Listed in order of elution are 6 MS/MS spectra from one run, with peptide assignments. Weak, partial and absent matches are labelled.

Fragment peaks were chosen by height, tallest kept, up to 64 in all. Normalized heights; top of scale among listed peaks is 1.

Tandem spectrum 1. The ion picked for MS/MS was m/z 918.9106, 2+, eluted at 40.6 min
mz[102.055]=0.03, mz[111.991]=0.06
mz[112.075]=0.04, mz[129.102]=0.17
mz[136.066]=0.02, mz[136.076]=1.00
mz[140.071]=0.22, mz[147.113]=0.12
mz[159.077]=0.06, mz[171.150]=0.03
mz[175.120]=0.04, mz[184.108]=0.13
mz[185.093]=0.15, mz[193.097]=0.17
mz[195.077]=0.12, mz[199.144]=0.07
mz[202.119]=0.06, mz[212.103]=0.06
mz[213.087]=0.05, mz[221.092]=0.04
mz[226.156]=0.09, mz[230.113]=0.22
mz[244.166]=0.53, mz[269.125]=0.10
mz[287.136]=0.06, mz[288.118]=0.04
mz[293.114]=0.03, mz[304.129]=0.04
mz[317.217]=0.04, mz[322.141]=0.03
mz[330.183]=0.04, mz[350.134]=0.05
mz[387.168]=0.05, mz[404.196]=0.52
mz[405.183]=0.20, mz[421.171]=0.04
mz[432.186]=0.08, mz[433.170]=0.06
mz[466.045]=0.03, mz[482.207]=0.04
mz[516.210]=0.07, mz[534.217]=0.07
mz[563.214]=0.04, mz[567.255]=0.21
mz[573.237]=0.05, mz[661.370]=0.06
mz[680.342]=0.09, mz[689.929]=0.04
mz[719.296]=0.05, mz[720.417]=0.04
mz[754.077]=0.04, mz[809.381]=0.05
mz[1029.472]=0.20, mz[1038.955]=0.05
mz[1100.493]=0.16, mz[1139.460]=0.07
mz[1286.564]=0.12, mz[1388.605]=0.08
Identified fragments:
- y1 +K, 147.113
- y2 +P, 244.166
- y3 +C[Carbamidomethyl], 404.196
- y4 +Y, 567.255
- y5 +I, 680.342
- y6 +E, 809.381
- y8 +GY, 1029.472
- y9 +A, 1100.493
- y11 +GE, 1286.564
- b2 +QT, 230.113
- b3 +G, 287.136
- y1-H2O, 129.102
- y2-H2O, 226.156
- y3-NH3, 387.168
- b2-H2O, 212.103
- b2-NH3, 213.087
- b3-H2O, 269.125
- b4-H2O, 432.186
- b4-NH3, 433.170
- b5-NH3, 534.217
- b7-H2O, 719.296
- b11-H2O, 1139.460
- a2, 202.119
- int TG, 159.077
- int GY-CO, 193.097
- int GY, 221.092
- int TGE, 288.118
- int YE, 293.114
- int TGY-H2O, 304.129
- int TGY, 322.141
- int GYE, 350.134
- int EAGY, 421.171
- imm. E, 102.055
- imm. Y, 136.076
Call: QTGYTGEAGYEIYC[Carbamidomethyl]PK
Assignment confidence: 0.99

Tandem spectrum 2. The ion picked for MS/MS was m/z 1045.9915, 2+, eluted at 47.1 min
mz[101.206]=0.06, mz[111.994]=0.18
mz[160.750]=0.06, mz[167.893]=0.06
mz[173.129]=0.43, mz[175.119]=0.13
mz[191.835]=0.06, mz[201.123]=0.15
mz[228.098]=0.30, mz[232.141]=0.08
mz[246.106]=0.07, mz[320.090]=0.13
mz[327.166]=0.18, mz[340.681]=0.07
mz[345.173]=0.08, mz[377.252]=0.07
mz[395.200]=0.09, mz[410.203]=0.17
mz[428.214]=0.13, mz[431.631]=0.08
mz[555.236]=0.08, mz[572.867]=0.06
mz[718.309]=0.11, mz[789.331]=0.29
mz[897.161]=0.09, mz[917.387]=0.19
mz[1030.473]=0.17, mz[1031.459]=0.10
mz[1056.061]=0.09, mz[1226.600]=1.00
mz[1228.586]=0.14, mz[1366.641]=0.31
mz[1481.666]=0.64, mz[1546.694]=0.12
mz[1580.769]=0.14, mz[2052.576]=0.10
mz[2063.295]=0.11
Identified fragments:
- y1 +R, 175.119
- y2 +G, 232.141
- y3 +Y, 395.200
- y4 +C[Carbamidomethyl], 555.236
- y5 +Y, 718.309
- y6 +A, 789.331
- y7 +Q, 917.387
- y8 +L, 1030.473
- y10 +PV, 1226.600
- b2 +TV, 201.123
- b4 +SG, 345.173
- b4-H2O, 327.166
- b5-H2O, 428.214
- a2, 173.129
- int SGT-H2O, 228.098
- int SGT, 246.106
- int N[Deamidated]GM[Oxidation], 320.090
Call: TVSGTVN[Deamidated]GM[Oxidation]PVLQAYC[Carbamidomethyl]YGR as its M+1 isotope
Assignment confidence: 0.90

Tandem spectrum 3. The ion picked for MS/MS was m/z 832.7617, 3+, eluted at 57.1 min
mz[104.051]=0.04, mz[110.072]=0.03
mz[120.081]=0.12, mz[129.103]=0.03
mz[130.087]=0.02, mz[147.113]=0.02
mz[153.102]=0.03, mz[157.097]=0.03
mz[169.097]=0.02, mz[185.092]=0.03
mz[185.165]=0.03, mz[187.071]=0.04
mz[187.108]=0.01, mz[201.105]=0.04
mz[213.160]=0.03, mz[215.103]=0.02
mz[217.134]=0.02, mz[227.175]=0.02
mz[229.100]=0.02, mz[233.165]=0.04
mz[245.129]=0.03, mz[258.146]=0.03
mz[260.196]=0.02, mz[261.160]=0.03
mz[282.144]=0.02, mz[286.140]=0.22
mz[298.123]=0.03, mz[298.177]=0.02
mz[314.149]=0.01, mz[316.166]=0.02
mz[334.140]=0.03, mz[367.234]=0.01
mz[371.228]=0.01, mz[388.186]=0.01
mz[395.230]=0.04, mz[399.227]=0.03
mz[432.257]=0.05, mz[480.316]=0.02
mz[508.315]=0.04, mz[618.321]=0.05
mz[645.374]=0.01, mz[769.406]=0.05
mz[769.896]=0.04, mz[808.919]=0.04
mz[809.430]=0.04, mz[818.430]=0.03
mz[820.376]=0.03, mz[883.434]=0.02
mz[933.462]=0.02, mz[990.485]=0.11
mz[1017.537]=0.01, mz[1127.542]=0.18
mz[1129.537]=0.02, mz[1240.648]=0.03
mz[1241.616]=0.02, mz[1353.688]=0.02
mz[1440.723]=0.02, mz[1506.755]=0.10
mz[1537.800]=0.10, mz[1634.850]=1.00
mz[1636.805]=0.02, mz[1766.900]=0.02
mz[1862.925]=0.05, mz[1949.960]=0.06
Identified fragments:
- y1 +K, 147.113
- b2 +AD, 187.071
- b3 +V, 286.140
- b4 +I, 399.227
- b17, 1862.925
- b18 +S, 1949.960
- y1-H2O, 129.103
- y1-NH3, 130.087
- b12-NH3, 1240.648
- a3, 258.146
- a4, 371.228
- imm. F, 120.081
Call: ADVIIFNIAATQDFNTQSVQGDK as its M+1 isotope
Assignment confidence: 0.40

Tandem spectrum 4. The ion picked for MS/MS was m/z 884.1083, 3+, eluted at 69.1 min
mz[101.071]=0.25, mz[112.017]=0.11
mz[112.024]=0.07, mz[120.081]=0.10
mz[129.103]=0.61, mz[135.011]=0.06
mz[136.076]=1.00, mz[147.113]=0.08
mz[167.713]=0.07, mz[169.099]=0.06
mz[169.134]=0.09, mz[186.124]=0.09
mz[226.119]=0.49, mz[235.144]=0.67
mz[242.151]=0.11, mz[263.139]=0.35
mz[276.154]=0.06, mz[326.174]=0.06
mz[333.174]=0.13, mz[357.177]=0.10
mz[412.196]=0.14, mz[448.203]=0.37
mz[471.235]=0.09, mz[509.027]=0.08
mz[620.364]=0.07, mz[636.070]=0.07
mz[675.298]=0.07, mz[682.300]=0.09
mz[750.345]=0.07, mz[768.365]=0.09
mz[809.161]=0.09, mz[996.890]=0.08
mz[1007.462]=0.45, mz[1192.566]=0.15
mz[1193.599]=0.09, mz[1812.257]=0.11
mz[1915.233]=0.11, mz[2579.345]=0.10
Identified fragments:
- y1 +K, 147.113
- y2 +E, 276.154
- y3 +G, 333.174
- y4 +N[Deamidated], 448.203
- y6 +AY, 682.300
- y9 +PVE, 1007.462
- y11 +GK, 1192.566
- b2 +YV, 263.139
- y1-H2O, 129.103
- a2, 235.144
- int GK, 186.124
- int PQ, 226.119
- int LQ, 242.151
- int LQD, 357.177
- int PQW, 412.196
- int PVEAYN[Deamidated], 675.298
- int PQWLQD, 768.365
- imm. Q, 101.071
- imm. Y, 136.076
Call: YVSPQWLQDLIDGKPVEAYN[Deamidated]GEK
Assignment confidence: 0.90

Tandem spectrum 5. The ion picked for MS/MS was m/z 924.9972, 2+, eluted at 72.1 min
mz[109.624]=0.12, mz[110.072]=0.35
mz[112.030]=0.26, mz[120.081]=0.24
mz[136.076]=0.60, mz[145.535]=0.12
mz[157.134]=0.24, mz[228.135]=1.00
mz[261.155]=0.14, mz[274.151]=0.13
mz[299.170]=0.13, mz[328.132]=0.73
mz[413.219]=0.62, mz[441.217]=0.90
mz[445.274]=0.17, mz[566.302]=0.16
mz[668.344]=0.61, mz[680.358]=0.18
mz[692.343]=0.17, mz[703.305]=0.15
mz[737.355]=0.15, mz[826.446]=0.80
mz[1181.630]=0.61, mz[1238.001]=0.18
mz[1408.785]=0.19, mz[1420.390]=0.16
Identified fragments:
- y2 +NK, 261.155
- y4 +LA, 445.274
- y7 +PFH, 826.446
- y10 +LNQ, 1181.630
- y12 +NI, 1408.785
- b3 +C[Pyro-carbamidomethyl]IA, 328.132
- b4 +I, 441.217
- b6 +NI, 668.344
- a4, 413.219
- int IN, 228.135
- int AIN, 299.170
- imm. H, 110.072
- imm. F, 120.081
Call: C[Pyro-carbamidomethyl]IAINILNQPFHLANK
Assignment confidence: 0.40

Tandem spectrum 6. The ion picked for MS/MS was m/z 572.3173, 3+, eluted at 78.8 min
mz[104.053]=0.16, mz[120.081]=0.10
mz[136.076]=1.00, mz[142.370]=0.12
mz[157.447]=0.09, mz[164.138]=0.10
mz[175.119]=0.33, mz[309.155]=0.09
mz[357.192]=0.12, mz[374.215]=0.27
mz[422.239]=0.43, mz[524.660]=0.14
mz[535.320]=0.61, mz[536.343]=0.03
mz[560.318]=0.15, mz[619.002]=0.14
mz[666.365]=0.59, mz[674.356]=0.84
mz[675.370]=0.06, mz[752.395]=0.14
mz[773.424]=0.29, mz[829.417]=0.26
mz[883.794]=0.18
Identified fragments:
- y1 +R, 175.119
- y3 +AQ, 374.215
- y5 +SV, 560.318
- y6 +N, 674.356
- y7 +V, 773.424
- b4, 309.155
- b5 +L, 422.239
- b6 +I, 535.320
- b7 +M, 666.365
- b8 +Y, 829.417
- y3-NH3, 357.192
- imm. M, 104.053
- imm. Y, 136.076
Call: PGPGLIMYIVNSVAQR
Assignment confidence: 0.99

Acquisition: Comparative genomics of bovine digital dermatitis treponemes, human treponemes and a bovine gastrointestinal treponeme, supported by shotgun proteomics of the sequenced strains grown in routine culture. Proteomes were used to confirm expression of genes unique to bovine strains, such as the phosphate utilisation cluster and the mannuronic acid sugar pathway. Conditions of this sample: organism: Treponema pedis; material: cell pellet. Proteins were proteolysed with trypsin. The spectra were recorded on Q Exactive.